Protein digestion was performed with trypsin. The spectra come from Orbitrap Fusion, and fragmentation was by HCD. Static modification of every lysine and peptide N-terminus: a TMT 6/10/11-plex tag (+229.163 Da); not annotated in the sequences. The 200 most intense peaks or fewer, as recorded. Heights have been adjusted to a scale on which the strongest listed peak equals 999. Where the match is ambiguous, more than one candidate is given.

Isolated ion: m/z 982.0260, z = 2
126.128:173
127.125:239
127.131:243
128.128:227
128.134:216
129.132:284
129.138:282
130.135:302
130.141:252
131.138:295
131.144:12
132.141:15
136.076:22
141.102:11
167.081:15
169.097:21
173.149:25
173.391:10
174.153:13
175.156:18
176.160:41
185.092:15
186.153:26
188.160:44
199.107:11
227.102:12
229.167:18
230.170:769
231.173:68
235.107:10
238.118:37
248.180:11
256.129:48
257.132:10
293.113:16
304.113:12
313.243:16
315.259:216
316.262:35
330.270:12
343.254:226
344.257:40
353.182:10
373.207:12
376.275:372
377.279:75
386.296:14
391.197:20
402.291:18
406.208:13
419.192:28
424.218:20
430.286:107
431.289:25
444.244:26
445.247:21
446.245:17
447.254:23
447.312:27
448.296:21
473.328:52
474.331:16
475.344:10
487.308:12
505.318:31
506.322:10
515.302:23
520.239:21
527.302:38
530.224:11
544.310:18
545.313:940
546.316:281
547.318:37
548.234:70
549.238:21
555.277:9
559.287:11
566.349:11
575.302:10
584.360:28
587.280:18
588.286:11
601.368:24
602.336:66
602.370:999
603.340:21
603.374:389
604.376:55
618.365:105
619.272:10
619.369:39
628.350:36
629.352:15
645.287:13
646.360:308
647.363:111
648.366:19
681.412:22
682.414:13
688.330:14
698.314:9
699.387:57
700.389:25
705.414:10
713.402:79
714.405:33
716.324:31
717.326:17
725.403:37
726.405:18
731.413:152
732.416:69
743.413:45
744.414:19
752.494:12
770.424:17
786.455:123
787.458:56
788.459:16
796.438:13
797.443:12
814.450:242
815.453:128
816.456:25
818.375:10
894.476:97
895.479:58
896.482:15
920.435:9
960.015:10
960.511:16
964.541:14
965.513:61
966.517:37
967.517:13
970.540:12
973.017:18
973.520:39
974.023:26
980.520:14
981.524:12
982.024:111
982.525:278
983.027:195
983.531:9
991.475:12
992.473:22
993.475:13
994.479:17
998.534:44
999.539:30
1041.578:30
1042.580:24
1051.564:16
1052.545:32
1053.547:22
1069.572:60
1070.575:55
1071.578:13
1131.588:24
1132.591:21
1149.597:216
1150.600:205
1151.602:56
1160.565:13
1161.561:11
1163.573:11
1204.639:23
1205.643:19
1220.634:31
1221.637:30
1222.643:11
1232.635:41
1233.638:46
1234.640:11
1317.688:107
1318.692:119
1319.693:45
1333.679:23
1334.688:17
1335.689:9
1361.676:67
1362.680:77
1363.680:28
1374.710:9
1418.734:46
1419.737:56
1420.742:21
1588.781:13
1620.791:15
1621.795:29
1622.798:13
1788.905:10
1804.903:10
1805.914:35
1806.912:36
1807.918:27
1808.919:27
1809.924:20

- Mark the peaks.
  {"602.370": "y(3)", "545.313": "b(3)", "230.170": "tag ion", "603.374": "y(3) isotope", "376.275": "y(1)", "646.360": "b(4)", "130.135": "tag reporter", "131.138": "tag reporter", "129.132": "tag reporter", "129.138": "tag reporter", "546.316": "b(3) isotope", "130.141": "tag reporter", "127.131": "tag reporter", "814.450": "b(6)", "127.125": "tag reporter", "128.128": "tag reporter", "343.254": "b(1)", "315.259": "a(1)", "1149.597": "y(8)", "128.134": "tag reporter", "1150.600": "y(8) isotope", "126.128": "tag reporter", "731.413": "y(4)", "815.453": "b(6) isotope", "786.455": "a(6)", "1318.692": "y(10) isotope", "647.363": "b(4) isotope", "982.024": "precursor++", "430.286": "b(2)", "1317.688": "y(10)", "618.365": "a(4)", "894.476": "y(5)", "713.402": "y(4)-H2O", "1362.680": "b(11) isotope", "377.279": "y(1) isotope", "548.234": "int. PSAYE", "732.416": "y(4) isotope", "231.173": "tag ion isotope", "1361.676": "b(11)", "965.513": "y(6)", "1069.572": "b(9)", "895.479": "y(5) isotope", "1419.737": "y(11) isotope", "1151.602": "y(8) 2nd isotope", "787.458": "a(6) isotope", "604.376": "y(3) 2nd isotope", "1070.575": "b(9) isotope", "256.129": "int. APS", "1233.638": "b(10) isotope", "1418.734": "y(11)", "1319.693": "y(10) 2nd isotope", "743.413": "b(5)", "998.534": "b(8)", "1232.635": "b(10)", "344.257": "b(1) isotope", "619.369": "a(4) isotope", "973.520": "precursor-H2O++ isotope", "527.302": "b(3)-H2O", "725.403": "b(5)-H2O", "966.517": "y(6) isotope", "547.318": "b(3) 2nd isotope", "238.118": "int. APS-H2O", "628.350": "b(4)-H2O", "316.262": "a(1) isotope", "714.405": "y(4)-H2O isotope", "1052.545": "y(7)", "505.318": "y(2)", "1220.634": "y(9)", "1221.637": "y(9) isotope", "1041.578": "a(9)", "999.539": "b(8) isotope", "1621.795": "y(13) isotope", "419.192": "int. PSAY", "584.360": "y(3)-H2O", "1363.680": "b(11) 2nd isotope", "974.023": "precursor-H2O++ 2nd isotope", "816.456": "b(6) 2nd isotope", "431.289": "b(2) isotope", "1042.580": "a(9) isotope", "1131.588": "y(8)-H2O", "1204.639": "a(10)", "1333.679": "a(11)", "1053.547": "y(7) isotope", "136.076": "Y immonium", "1132.591": "y(8)-H2O isotope", "549.238": "int. PSAYE isotope", "169.097": "int. PA", "1420.742": "y(11) 2nd isotope", "424.218": "int. PAPSA", "744.414": "b(5) isotope", "648.366": "b(4) 2nd isotope", "1205.643": "a(10) isotope", "726.405": "b(5)-H2O isotope", "402.291": "a(2)", "587.280": "int. PAPSAY", "973.017": "precursor-H2O++", "1334.688": "a(11) isotope", "1051.564": "b(9)-H2O", "788.459": "a(6) 2nd isotope", "293.113": "int. YE", "185.092": "int. PS", "1620.791": "y(13)", "629.352": "b(4)-H2O isotope", "132.141": "tag reporter isotope", "896.482": "y(5) 2nd isotope", "167.081": "int. PS-H2O", "796.438": "b(6)-H2O", "1071.578": "b(9) 2nd isotope", "645.287": "int. PSAYEP", "967.517": "y(6) 2nd isotope", "1622.798": "y(13) 2nd isotope", "970.540": "a(8)", "487.308": "y(2)-H2O", "304.113": "int. SDT", "227.102": "int. EP", "797.443": "b(6)-H2O isotope", "131.144": "tag reporter", "588.286": "int. PAPSAY isotope", "1234.640": "b(10) 2nd isotope", "1222.643": "y(9) 2nd isotope", "199.107": "int. TP", "141.102": "int. PA-CO", "506.322": "y(2) isotope", "235.107": "int. AY", "257.132": "int. APS isotope", "575.302": "y(8)++", "353.182": "int. PAPS", "1335.689": "a(11) 2nd isotope"}

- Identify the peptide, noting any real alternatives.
  ISDTPAPSAYEPEK (99%)

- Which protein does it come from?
  Uncharacterized protein, isoform I (Dmel\CG8086, M9PB71), residues 1352 to 1365; the same sequence is also encoded elsewhere (other genes: 1).

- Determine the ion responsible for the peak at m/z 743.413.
  m/z: 743.413 | Ion: b(5) | Description: the first 5 residues (ISDTP), charge 1+

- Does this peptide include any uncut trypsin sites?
  No missed sites.

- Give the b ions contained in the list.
  b1, b2, b3, b4, b5, b6, b8, b9, b10 and b11.